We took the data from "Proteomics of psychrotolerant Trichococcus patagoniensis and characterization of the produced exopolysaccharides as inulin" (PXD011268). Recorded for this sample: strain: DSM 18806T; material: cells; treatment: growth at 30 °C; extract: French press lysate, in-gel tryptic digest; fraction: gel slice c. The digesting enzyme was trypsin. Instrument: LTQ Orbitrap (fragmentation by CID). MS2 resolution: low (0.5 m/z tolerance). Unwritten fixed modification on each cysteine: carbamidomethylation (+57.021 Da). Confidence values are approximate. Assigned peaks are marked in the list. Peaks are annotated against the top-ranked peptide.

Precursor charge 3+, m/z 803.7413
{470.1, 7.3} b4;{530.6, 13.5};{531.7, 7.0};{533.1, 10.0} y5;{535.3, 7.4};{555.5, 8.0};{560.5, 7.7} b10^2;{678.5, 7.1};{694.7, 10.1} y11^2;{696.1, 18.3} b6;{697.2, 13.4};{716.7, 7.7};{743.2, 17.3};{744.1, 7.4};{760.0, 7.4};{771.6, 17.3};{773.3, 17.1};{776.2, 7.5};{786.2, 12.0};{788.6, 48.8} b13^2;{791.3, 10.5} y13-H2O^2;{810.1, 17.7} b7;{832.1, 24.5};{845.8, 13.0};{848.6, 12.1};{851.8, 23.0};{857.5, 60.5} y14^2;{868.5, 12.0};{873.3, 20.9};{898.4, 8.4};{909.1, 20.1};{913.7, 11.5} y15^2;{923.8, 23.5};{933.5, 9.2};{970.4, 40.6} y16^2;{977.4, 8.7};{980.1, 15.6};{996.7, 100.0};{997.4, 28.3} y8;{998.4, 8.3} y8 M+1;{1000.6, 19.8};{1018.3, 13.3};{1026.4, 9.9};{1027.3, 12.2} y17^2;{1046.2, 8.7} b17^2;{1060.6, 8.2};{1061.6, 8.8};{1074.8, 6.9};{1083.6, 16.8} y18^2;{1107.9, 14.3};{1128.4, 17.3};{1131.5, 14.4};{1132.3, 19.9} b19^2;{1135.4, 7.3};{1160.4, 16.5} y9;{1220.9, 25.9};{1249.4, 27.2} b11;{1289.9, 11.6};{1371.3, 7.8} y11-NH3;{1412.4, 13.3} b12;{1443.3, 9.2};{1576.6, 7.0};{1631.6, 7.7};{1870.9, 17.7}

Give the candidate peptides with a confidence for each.
1. DQLILLNPNVEYYWDLTGDK: 0.99

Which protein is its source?
Helix-turn-helix protein (C8U37_104135, A0A2T5INV2), residues 60 to 79.

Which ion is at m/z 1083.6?
The signal at m/z 1083.6 corresponds to y18^2, namely the last 18 residues (LILLNPNVEYYWDLTGDK), charge 2+.

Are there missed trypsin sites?
No site was missed.